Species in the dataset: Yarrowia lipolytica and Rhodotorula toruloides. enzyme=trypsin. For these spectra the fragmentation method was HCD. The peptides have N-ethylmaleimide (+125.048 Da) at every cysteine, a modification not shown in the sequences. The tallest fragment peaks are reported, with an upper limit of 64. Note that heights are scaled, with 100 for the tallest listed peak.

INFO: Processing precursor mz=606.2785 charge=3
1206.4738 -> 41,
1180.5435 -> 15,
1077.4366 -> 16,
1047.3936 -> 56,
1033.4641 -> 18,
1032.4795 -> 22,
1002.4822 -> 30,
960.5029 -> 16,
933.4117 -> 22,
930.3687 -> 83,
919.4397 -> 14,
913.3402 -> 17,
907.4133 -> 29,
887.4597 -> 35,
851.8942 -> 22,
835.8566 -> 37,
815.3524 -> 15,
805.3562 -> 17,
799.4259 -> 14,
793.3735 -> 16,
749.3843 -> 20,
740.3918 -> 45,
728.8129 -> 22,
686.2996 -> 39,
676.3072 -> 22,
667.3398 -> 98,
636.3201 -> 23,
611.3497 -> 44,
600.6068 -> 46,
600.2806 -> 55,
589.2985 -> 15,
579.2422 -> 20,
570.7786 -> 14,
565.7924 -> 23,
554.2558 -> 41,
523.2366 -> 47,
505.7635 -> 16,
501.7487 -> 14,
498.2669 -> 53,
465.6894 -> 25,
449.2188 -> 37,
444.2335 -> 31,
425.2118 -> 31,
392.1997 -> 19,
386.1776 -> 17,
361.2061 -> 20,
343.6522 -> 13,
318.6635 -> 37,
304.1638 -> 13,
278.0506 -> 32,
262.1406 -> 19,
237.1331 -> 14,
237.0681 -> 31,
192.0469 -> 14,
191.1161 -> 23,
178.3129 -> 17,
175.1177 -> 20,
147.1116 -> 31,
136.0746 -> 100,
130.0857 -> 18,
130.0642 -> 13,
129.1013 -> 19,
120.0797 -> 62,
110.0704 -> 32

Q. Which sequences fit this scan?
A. NDRWNEDFEIHVDK
Confidence: 99%
Alternative assignments: none close

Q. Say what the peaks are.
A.
  110.0704 imm(H)
  120.0797 imm(F)
  129.1013 y1-H2O+
  130.0857 y1-NH3+
  147.1116 y1+
  237.1331 HV internal
  262.1406 y2+
  343.6522 b5++
  361.2061 y3+
  386.1776 b3+
  444.2335 y7++
  465.6894 b7++
  498.2669 y4+
  501.7487 y8++
  600.2806 precursor-H2O+++
  600.6068 precursor-NH3+++
  611.3497 y5+
  686.2996 b5+
  728.8129 b11++
  740.3918 y6+
  815.3524 b6+
  835.8566 b13++
  851.8942 y13++
  887.4597 y7+
  913.3402 b7-NH3+
  930.3687 b7+
  1002.4822 y8+
  1077.4366 b8+
  1206.4738 b9+

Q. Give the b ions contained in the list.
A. b3, b5, b6, b7, b8, b9, b11 and b13.

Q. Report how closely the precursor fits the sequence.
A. Using the theoretical m/z of 606.2798, one obtains an error of -2.2 ppm.

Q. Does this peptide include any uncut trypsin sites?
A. Missed after R3; count 1.